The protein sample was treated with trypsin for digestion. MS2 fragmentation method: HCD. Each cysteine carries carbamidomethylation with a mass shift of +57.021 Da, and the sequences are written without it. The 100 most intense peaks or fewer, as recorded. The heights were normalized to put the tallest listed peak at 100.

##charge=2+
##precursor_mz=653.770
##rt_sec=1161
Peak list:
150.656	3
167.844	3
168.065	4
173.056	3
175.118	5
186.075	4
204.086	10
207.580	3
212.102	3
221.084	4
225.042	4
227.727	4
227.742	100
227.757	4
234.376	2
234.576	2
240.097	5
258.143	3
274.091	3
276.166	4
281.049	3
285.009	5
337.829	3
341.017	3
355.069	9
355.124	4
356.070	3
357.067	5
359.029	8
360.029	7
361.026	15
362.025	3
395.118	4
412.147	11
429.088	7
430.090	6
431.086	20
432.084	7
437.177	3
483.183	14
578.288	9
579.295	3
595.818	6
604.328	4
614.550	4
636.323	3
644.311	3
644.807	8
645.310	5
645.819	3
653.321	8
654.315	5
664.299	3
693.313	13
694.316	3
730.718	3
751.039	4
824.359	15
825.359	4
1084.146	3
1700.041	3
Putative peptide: (-17.03)-QQDGAMDSSQTR (prob. 99%)
Bonds covered: 8 of 11
Identified fragments:
175.118: y1
212.102: a2
240.097: b2
276.166: y2
355.124: b3
395.118: b4-NH3
412.147: b4
483.183: b5
578.288: y5
579.295: y5 M+1
693.313: y6
694.316: y6 M+1
824.359: y7
825.359: y7 M+1